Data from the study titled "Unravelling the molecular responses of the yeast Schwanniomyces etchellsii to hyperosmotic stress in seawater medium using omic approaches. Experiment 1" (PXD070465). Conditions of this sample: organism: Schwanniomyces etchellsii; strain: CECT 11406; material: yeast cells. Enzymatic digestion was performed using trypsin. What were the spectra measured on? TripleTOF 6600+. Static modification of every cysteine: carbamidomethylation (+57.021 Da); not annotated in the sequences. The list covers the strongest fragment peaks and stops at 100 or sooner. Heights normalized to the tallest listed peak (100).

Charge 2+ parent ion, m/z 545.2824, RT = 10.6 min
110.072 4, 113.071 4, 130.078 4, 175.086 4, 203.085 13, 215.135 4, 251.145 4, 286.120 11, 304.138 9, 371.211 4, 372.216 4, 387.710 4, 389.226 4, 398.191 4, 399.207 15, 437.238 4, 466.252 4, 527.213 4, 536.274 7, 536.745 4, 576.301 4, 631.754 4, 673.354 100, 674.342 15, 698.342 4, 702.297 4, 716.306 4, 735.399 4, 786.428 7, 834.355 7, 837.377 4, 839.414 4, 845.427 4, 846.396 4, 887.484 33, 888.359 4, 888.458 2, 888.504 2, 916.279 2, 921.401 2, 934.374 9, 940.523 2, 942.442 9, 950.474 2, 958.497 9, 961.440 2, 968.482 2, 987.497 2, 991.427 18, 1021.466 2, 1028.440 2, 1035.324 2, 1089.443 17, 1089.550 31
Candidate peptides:
#1 MATIPQATEK, fairly high
PTMs: none
Elemental formula: C46H80N12O16S
Calculated mass: 1088.5536 Da
Mass error: -3.1 ppm
Bond coverage: 3 of 9
Precursor neutral mass: 1088.550 Da
Peak identities: 203.085 [b2+] | 286.120 [b3-H2O+] | 399.207 [b4-H2O+] | 536.274 [p-H2O++] | 576.301 [y5+] | 673.354 [y6+] | 887.484 [y8+]